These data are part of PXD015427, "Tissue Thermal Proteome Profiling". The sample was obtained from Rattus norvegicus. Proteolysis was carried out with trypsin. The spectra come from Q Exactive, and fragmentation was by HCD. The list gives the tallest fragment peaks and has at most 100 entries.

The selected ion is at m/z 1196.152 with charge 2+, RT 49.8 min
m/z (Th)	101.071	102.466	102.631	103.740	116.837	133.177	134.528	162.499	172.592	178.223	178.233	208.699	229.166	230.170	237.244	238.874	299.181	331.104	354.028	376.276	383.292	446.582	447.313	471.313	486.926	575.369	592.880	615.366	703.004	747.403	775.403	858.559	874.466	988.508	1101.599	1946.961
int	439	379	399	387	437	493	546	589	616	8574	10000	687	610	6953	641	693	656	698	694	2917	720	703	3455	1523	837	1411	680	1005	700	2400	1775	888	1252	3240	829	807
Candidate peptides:
- (tmt)-LQGSC(cam)VNISTEDGLLQAK(tmt), probability 99%
Chemical formula: C96[13C]8H177N25[15N]2O34S
Calculated monoisotopic mass: 2390.2881 Da
Share of listed intensity explained: 47%
Fragment annotation: cleaved tag at 230.17, y2 at 447.31, b7 at 988.51, y1 at 376.28, a5 at 747.40, b5 at 775.40, b2 at 471.31, y3 at 575.37, b6 at 874.47, b4 at 615.37, y6 at 858.56, b8 at 1101.60, imm(Q) at 101.07